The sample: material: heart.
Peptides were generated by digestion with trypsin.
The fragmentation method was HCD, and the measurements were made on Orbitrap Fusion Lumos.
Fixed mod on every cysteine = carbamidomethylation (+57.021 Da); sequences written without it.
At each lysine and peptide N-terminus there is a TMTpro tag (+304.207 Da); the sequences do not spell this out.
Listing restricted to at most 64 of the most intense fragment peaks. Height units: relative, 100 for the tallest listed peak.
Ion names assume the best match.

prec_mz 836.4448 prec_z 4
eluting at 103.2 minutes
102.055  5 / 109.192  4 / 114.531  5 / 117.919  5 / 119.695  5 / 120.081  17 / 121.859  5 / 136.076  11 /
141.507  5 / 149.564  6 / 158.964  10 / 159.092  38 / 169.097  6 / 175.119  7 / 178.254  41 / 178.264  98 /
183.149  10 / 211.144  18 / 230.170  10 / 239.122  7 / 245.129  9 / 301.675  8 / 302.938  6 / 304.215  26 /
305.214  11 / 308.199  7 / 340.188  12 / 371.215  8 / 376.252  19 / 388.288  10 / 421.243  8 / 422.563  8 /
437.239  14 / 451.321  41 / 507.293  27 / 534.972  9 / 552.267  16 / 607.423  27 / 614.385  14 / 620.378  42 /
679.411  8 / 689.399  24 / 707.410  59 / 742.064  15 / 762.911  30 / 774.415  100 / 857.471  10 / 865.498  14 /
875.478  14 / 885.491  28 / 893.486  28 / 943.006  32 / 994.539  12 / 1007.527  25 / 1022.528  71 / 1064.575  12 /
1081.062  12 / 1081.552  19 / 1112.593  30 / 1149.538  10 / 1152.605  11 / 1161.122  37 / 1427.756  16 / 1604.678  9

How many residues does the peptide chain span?
A total of 24 residues.

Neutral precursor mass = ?
It comes to 3341.750 Da, via (m/z − 1.00728) × 4.

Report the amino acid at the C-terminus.
R = arginine.

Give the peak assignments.
175.12 y1 | 607.42 y2 | 304.22 y2^2 | 885.49 y13^2 | 943.01 y14^2 | 1007.53 y15^2 | 1112.59 y17^2 | 742.06 y17^3 | 1161.12 y18^2 | 774.42 y18^3 | 376.25 b1 | 507.29 b2 | 620.38 b3 | 707.41 b4 | 893.49 b5 | 1022.53 b6 | 1152.61 y18-17^2 | 689.40 b4-18 | 875.48 b5-18 | 679.41 a4 | 865.50 a5 | 994.54 a6 | 183.15 PL-28 internal | 211.14 PL internal | 308.20 PPL internal | 340.19 PLE internal | 437.24 EPPL internal | 552.27 PPLED internal | 102.06 imm(E) | 136.08 imm(Y) | 159.09 imm(W) | 305.21 whole tag

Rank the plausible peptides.
AMLSWEPPLEDGGSEITNYIIDKR, probability 0.99

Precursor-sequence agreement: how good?
Since the calculated m/z is 836.4438, the error works out to +1.1 ppm.

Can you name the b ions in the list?
b1, b2, b3, b4, b5 and b6.

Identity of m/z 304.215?
That's y2^2 at m/z 304.215, in other words the last 2 residues (KR), charge 2+.

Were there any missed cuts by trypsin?
Number missed: 1, directly after K23.